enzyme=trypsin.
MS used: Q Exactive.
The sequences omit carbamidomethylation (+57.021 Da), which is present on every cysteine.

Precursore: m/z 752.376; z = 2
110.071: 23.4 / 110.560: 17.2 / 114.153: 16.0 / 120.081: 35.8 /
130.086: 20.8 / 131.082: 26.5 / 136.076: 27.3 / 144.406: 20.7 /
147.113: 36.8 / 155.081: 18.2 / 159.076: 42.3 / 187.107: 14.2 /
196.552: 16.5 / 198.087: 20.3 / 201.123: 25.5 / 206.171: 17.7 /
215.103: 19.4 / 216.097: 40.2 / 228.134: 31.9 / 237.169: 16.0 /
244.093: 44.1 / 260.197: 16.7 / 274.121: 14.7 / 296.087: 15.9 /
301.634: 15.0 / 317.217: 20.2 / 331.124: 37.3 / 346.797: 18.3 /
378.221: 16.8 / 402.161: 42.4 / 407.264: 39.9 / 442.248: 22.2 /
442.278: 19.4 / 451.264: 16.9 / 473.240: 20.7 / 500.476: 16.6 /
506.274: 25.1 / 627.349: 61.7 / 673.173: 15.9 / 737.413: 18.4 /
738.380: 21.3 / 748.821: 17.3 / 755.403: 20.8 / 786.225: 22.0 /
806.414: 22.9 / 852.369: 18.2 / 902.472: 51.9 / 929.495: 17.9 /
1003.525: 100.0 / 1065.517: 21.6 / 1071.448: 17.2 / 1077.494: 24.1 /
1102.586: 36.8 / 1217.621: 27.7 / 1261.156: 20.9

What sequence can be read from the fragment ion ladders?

The precursor m/z of 752.376 at charge 2+ translates to a neutral mass of 1502.737 Da.

Reading the y ions from the C-terminus, with water plus a proton (19.018) as the start:
y1 147.113: +128.095 = K
y2 260.197: +113.084 = L/I
y3 407.264: +147.067 = F
y5 627.349: +220.085 = a gap that fits G + Y (order open)
y6 755.403: +128.054 = Q
y7 902.472: +147.069 = F
y8 1003.525: +101.053 = T
y9 1102.586: +99.061 = V
y10 1217.621: +115.035 = D
End of the y ladder to MH+: 286.12 = residues not identified by this step

b ions read from the N-terminal end; the starting point is a proton (1.007):
b2 159.076: +158.069 = a gap that fits A + S, or G + T (order open)
b4 402.161: +243.085 = a gap that fits D + Q, or E + N, or G + W (order open)

b 159.076 plus y 1217.621 differs from the neutral mass plus two protons by 128.05 = Q

So far the sequence reads (158.069 Da)QDVTFQ(220.085 Da)FLK, with masses in place of the unread parts. Leu and Ile weigh the same, so both are written L.

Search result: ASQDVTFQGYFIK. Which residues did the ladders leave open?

AS accounts for the 158.069 gap (calc. 158.069).
GY accounts for the 220.085 gap (calc. 220.085).
Its calculated mass is 1502.741 Da, and the precursor gives 1502.737.

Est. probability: 99%
Peak identities: 120.08 imm F, 130.09 y1-17, 131.08 a2, 136.08 imm Y, 147.11 y1, 159.08 b2, 187.11 int DV-28, 198.09 int SQ-18, 201.12 int VT, 215.10 int DV, 216.10 int SQ, 244.09 int QD, 260.20 y2, 331.12 int SQD, 402.16 b4, 407.26 y3, 627.35 y5, 738.38 y6-17, 755.40 y6, 902.47 y7, 1003.53 y8, 1102.59 y9, 1217.62 y10